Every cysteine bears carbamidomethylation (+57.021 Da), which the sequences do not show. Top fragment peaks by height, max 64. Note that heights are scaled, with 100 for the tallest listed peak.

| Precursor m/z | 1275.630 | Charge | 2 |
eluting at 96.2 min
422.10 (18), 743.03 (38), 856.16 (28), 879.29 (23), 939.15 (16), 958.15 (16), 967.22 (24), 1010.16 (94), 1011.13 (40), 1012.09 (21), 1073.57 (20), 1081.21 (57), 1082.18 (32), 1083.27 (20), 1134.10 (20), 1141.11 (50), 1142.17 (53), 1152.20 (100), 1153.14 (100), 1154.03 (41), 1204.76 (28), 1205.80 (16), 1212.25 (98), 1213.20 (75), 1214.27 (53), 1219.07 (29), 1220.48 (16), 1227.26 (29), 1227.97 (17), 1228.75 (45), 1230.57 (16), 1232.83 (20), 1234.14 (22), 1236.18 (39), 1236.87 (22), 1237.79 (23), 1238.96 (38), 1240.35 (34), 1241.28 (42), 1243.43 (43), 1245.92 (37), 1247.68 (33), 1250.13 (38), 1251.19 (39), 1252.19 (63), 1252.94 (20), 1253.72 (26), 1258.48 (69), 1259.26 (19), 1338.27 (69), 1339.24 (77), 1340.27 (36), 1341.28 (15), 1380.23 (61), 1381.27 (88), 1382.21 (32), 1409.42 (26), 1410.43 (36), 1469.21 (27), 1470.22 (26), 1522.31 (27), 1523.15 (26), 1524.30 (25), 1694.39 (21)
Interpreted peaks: {"y10": 1152.20, "b12": 1212.25, "b10-H2O": 1010.16, "b12 13C": 1213.20, "y12": 1338.27, "y9": 1081.21, "b11": 1141.11, "b10-H2O 13C": 1011.13, "y11": 1251.19, "b7": 743.03, "y9 13C": 1082.18, "b8": 856.16, "y13": 1409.42, "y7": 879.29, "y3": 422.10, "b9-H2O": 939.15}
Assignment: [Gln->pyro-Glu]-QM[Oxidation]VQEGALTALASVADSSQELFQK
Certainty: 0.90
Chemical formula: C109H176N28O40S | Calculated monoisotopic mass: 2549.2319 Da | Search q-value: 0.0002

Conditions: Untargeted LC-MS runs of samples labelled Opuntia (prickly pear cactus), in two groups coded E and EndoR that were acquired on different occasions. Protein digestion was performed with trypsin. Fragmentation = CID. Expect fragment mass errors of up to 0.5 m/z.